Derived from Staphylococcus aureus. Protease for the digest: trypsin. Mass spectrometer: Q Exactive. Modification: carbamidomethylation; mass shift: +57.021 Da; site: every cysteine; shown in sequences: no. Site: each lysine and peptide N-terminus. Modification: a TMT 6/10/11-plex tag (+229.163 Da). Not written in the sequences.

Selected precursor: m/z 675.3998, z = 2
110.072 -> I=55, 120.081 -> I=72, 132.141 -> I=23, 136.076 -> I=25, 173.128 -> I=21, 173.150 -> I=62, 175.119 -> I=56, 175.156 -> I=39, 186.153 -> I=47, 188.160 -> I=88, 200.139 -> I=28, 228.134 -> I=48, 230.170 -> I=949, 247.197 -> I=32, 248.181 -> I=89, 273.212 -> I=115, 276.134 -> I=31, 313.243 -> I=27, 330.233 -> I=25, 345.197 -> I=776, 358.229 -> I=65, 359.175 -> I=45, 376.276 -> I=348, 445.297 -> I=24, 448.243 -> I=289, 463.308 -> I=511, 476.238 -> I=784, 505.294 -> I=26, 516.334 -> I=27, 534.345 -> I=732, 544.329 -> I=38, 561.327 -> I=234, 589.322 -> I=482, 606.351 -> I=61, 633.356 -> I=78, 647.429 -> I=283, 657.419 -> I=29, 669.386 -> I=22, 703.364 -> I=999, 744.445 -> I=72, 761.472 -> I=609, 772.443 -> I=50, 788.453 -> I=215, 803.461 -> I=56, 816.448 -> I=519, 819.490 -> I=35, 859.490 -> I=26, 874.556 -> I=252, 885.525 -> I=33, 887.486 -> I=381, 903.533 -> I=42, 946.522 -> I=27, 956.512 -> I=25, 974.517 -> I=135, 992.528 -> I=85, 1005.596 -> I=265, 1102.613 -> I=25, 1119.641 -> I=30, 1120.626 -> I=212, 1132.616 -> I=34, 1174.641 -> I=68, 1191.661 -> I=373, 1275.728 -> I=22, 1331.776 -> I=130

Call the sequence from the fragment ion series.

From precursor m/z 675.3998 and charge 2+, the neutral mass comes to 1348.785 Da.

Series: y; read from: C-terminus; start: water plus a proton (19.018):
y1 376.276: +357.258 = K(+229.16)
y2 463.308: +87.032 = S
y3 534.345: +71.037 = A
y4 647.429: +113.084 = L/I
y5 761.472: +114.043 = N
y6 874.556: +113.084 = L/I
y7 1005.596: +131.040 = M
MH+ minus the last y ion: 344.20 = D with the terminal +229.16

Reading from the N-terminal end, the b series starts at a proton (1.007):
b1 345.197: +344.190 = D with the terminal +229.16
b2 476.238: +131.041 = M
b3 589.322: +113.084 = L/I
b4 703.364: +114.042 = N
b5 816.448: +113.084 = L/I
b6 887.486: +71.038 = A
b7 974.517: +87.031 = S
Step from the last b ion to MH+ less water: 357.26 = K(+229.16)

The peptide that matches is DMINIASK, with a calculated mass of 1348.779 Da. Telling L from I takes more than these masses.

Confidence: 0.99
Assigned peaks: [(376.276, "y1 +K"), (463.308, "y2 +S"), (534.345, "y3 +A"), (647.429, "y4 +I"), (761.472, "y5 +N"), (874.556, "y6 +I"), (1005.596, "y7 +M"), (345.197, "b1 +D"), (476.238, "b2 +M"), (589.322, "b3 +I"), (703.364, "b4 +N"), (816.448, "b5 +I"), (887.486, "b6 +A"), (974.517, "b7 +S"), (445.297, "y2-H2O"), (516.334, "y3-H2O"), (744.445, "y5-NH3"), (956.512, "b7-H2O"), (448.243, "a2"), (561.327, "a3"), (788.453, "a5"), (859.490, "a6"), (946.522, "a7"), (200.139, "int IN-CO"), (228.134, "int IN"), (359.175, "int MIN"), (230.170, "whole tag")]